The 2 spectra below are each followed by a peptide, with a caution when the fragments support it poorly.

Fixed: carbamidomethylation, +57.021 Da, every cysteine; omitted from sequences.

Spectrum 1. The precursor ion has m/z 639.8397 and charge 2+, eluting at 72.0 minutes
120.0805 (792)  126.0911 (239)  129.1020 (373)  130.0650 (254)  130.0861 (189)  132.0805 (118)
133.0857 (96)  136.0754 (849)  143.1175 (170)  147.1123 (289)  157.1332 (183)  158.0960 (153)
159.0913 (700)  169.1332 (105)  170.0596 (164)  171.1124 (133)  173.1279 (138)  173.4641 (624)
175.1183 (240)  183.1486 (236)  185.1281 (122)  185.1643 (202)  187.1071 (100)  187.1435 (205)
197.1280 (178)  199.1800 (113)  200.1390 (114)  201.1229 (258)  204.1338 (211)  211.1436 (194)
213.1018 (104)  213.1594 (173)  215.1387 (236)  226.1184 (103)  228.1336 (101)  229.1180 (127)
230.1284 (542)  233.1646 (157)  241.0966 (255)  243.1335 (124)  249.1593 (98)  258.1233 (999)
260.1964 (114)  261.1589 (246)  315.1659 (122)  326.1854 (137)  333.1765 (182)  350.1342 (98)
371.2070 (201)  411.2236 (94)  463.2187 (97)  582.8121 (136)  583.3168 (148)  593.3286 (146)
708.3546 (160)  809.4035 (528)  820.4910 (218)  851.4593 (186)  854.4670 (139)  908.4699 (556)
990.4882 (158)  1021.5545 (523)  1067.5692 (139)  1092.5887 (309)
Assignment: WALVSEFIEGK
Chance of being right: 0.50
Next best: WAIVTDFIEGK 0.40
More than one sequence is compatible with the scan.
Annotation (top candidate):
120.0805  imm. F
129.1020  y1-H2O
130.0861  y1-NH3
147.1123  y1
157.1332  AL-CO internal
159.0913  imm. W
185.1281  AL internal
185.1643  LV-CO internal
187.1071  y2-NH3
204.1338  y2
213.1594  LV internal
215.1387  IE-CO internal
230.1284  a2
233.1646  FI-CO internal
243.1335  IE internal
258.1233  b2
261.1589  FI internal
315.1659  y3-H2O
333.1765  y3
371.2070  b3
463.2187  VSEF internal
593.3286  y5
809.4035  y7
908.4699  y8
1021.5545  y9
1092.5887  y10

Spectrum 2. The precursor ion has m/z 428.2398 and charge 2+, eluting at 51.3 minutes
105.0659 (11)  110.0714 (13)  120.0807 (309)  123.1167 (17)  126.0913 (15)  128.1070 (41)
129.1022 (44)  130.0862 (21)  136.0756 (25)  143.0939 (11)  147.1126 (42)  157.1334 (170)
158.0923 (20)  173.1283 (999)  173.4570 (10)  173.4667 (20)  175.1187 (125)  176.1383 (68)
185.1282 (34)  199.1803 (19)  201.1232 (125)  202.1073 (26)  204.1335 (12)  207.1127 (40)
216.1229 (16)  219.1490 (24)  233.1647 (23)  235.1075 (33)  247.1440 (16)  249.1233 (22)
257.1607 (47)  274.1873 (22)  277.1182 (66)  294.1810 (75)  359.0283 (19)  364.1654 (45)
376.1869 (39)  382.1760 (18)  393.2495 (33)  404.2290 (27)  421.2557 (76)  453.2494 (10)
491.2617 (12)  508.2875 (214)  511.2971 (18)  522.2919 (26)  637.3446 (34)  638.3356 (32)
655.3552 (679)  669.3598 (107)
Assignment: SIFSFVR
Chance of being right: 0.50
Next best: SLFSFVR 0.50
The I/L forms fit the peaks equally well.
Annotation (top candidate):
120.0807  imm. F
158.0923  y1-NH3
173.1283  a2
175.1187  y1
201.1232  b2
207.1127  FS-CO internal
219.1490  FV-CO internal
235.1075  FS internal
247.1440  FV internal
257.1607  y2-NH3
274.1873  y2
364.1654  FSF-H2O internal
382.1760  FSF internal
404.2290  y3-NH3
421.2557  y3
491.2617  y4-NH3
508.2875  y4
637.3446  y5-H2O
638.3356  y5-NH3
655.3552  y5

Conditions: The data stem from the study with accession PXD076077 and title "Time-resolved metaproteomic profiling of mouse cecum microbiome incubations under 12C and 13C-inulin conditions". Proteolysis was carried out with trypsin. Measured on Orbitrap Fusion (HCD).